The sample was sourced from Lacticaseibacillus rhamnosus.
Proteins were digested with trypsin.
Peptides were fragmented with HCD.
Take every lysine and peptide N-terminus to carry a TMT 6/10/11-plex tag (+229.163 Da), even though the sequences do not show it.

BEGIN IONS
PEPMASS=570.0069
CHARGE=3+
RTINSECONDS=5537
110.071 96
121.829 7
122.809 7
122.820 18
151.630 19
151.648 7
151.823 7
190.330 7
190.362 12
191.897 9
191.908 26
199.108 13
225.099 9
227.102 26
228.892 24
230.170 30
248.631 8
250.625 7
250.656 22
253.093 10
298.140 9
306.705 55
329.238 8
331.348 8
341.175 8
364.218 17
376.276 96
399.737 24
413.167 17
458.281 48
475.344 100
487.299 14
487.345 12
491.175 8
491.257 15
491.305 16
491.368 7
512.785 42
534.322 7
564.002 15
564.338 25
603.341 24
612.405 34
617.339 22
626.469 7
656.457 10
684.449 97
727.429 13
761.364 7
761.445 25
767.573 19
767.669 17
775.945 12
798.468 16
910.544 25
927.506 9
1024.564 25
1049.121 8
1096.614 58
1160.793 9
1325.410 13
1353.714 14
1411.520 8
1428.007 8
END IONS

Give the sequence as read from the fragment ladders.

A neutral mass of 1706.999 Da follows from the precursor at m/z 570.0069 with charge 3+.

y series, C-terminal end first, starting from the mass of water plus a proton (19.018):
y1 376.276: +357.258 = K(+229.16)
y2 475.344: +99.068 = V
y3 612.405: +137.061 = H
y4 727.429: +115.024 = D
y5 798.468: +71.039 = A
y6 927.506: +129.038 = E
y7 1024.564: +97.058 = P
End of the y ladder to MH+: 683.44 = a stretch of undetermined residues

b ions read from the N-terminal end; the starting point is a proton (1.007):
b1 329.238: +328.231 = V with the terminal +229.16
b2 458.281: +129.043 = E
b4 684.449: +226.168 = a gap consistent with L/I + L/I
b6 910.544: +226.095 = a gap, perhaps E + P
b? 1096.614: +186.070 = a gap, perhaps W, or A + D, or E + G
(MH+ - H2O) less the final b ion: 593.38 = a stretch of undetermined residues

These singly charged ions give only part of the sequence: VE[226.168]PEADHVK.

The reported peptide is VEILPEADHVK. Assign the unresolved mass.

The gap of 226.168 is IL, calculated 226.168.
Peptide mass: 1706.997 Da (calculated).

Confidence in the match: high, 99%
Labelled peaks: imm. H at 110.071; internal PE-CO at 199.108; internal DH-CO at 225.099; internal PE at 227.102; cleaved tag at 230.170; internal DH at 253.093; internal PEA at 298.140; y3++ at 306.705; b1 at 329.238; y4++ at 364.218; y1 at 376.276; y5++ at 399.737; internal PEAD at 413.167; b2 at 458.281; y2 at 475.344; y7++ at 512.785; prec-H2O+++ at 564.002; prec-H2O+++ isotope at 564.338; y3 at 612.405; b9++ at 617.339; a4 at 656.457; b4 at 684.449; y4 at 727.429; y5 at 798.468; b6 at 910.544; y6 at 927.506; y7 at 1024.564; b8 at 1096.614